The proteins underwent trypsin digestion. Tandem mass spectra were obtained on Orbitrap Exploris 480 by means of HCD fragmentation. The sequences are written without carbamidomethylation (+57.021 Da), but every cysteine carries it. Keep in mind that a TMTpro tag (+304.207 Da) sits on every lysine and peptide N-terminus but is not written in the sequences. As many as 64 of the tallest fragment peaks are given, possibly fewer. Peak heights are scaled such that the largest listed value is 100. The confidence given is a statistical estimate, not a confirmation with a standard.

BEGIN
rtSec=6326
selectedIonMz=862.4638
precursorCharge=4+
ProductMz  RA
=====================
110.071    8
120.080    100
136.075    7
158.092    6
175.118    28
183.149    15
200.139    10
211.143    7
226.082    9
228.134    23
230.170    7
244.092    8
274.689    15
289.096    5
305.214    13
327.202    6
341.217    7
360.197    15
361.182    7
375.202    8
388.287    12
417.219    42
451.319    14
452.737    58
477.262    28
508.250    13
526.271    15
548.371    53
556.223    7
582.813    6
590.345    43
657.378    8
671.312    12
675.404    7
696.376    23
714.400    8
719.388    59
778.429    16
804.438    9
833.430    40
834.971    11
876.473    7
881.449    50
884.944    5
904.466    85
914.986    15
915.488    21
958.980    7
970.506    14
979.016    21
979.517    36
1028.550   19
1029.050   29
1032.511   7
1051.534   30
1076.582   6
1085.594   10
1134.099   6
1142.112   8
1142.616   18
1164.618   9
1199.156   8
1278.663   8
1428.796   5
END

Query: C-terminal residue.
R, that is, arginine.

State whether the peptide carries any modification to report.
No, none to report.

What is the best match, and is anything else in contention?
GDLENAFLNLVQCIQNKPLYFADR (confidence 0.99)

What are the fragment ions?
120.080: Imm-F
136.075: Imm-Y
158.092: y1-NH3
175.118: y1
183.149: internal-PL-CO
200.139: internal-LN-CO
211.143: internal-PL
226.082: internal-EN-H2O
228.134: internal-LN
244.092: internal-EN
289.096: internal-QC
305.214: intact tag
327.202: internal-NLV
341.217: internal-LNL
361.182: y3
375.202: internal-FLN
477.262: b2
508.250: y4
590.345: b3
657.378: y8²⁺
671.312: y5
675.404: internal-QNK
714.400: y9²⁺
719.388: b4
778.429: y10²⁺
833.430: b5
834.971: y11²⁺
876.473: a6
881.449: y7
904.466: b6
914.986: y12²⁺
915.488: y12²⁺ M+1
970.506: y13-NH3²⁺
979.016: y13²⁺
979.517: y13²⁺ M+1
1028.550: y14²⁺
1029.050: y14²⁺ M+1
1051.534: b7
1076.582: y15-NH3²⁺
1142.112: y16²⁺
1142.616: y16²⁺ M+1
1164.618: b8
1278.663: b9

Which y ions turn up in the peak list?
y1, y3, y4, y5, y7, y8, y9, y10, y11, y12, y13, y14 and y16.